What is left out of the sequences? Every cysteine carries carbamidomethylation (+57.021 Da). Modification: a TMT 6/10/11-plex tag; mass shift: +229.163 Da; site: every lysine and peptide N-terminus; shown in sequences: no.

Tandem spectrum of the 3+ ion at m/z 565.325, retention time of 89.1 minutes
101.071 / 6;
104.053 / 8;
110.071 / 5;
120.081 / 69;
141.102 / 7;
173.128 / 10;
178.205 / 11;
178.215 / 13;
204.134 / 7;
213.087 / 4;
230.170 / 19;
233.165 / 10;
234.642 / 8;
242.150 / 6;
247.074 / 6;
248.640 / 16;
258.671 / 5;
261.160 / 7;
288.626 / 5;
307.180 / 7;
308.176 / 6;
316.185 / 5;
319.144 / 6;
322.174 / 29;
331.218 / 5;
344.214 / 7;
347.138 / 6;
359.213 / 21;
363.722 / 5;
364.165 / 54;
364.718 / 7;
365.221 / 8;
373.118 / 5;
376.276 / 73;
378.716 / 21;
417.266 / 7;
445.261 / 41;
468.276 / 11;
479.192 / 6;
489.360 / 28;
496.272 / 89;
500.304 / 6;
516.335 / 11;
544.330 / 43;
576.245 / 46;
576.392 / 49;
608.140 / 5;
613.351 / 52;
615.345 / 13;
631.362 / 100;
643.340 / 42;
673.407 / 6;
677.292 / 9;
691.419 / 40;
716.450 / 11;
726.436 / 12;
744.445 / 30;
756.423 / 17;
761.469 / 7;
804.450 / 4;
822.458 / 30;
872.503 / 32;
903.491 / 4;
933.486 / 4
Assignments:
631.36 b_4
376.28 y_1
613.35 b_4-H2O
576.39 y_3
544.33 b_3
445.26 b_2
691.42 y_4
872.50 b_6
744.45 b_5
822.46 y_5
489.36 y_2
230.17 tag ion
726.44 b_5-H2O
516.34 a_3
716.45 a_5
104.05 immonium M
344.21 b_1
417.27 a_2
673.41 y_4-H2O
242.15 int(LQ)
247.07 int(MD)
101.07 immonium Q
804.45 y_5-H2O
933.49 y_6-NH3
Suggested sequence: NTVSLQMDSLK
Chance of being right: 99%
Calculated mass: 1692.9486 Da
Bond coverage: 10 of 10
Observed mass: 1692.953 Da

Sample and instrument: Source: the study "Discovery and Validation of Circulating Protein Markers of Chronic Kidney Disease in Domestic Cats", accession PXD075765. The origin of the sample is Felis catus. Proteins were subjected to digestion with trypsin. For these measurements the instrument was Orbitrap Fusion Lumos.